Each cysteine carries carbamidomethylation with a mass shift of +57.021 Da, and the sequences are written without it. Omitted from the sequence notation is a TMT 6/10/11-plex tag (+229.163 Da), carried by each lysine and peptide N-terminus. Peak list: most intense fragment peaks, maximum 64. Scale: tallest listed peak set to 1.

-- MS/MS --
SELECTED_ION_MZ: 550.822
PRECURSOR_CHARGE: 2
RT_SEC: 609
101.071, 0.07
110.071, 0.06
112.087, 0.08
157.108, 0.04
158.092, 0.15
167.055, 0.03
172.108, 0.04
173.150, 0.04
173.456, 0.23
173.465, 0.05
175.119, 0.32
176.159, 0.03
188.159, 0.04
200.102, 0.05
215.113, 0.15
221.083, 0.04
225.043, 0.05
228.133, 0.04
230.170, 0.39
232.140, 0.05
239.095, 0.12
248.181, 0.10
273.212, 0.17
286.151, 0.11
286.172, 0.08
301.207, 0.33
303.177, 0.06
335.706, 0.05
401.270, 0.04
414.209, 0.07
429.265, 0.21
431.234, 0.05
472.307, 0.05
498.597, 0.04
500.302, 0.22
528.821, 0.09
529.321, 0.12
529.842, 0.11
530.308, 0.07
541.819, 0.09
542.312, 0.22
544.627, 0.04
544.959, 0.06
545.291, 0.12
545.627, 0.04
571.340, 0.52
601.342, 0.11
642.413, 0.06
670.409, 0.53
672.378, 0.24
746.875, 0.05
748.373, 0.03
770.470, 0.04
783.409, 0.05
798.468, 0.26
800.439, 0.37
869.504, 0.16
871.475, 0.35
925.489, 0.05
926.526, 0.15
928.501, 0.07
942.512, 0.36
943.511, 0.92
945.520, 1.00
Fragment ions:
* 175.119 = y1
* 232.140 = y2
* 303.177 = y3
* 431.234 = y4
* 530.308 = y5
* 601.342 = y6
* 672.378 = y7
* 800.439 = y8
* 301.207 = b1
* 429.265 = b2
* 500.302 = b3
* 571.340 = b4
* 670.409 = b5
* 798.468 = b6
* 869.504 = b7
* 926.526 = b8
* 157.108 = y1-H2O
* 158.092 = y1-NH3
* 215.113 = y2-NH3
* 286.151 = y3-NH3
* 414.209 = y4-NH3
* 783.409 = y8-NH3
* 273.212 = a1
* 401.270 = a2
* 472.307 = a3
* 642.413 = a5
* 770.470 = a6
* 541.819 = precursor-H2O^2+
* 542.312 = precursor-NH3^2+
* 172.108 = internal QA-CO
* 200.102 = internal QA
* 228.133 = internal VQ
* 101.071 = Q immonium
* 112.087 = R-NH3 immonium
* 230.170 = intact tag
Best match: AQAAVQAGR, very strong
Mods: only the fixed ones | Molecular formula: C43[13C]4H82N15[15N]O14 | Theoretical neutral mass: 1099.6301 Da | Cleavages seen: 8 of 8 | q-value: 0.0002 | Organism: Homo sapiens | Neutral mass: 1099.629 Da

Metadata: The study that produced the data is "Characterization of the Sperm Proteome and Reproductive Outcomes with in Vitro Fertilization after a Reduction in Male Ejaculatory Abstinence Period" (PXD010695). Sample origin: Homo sapiens. The sample: material: sperm from semen; clinical group: normal. Protein cleavage by trypsin. MS instrument: Orbitrap Fusion | fragmentation: HCD.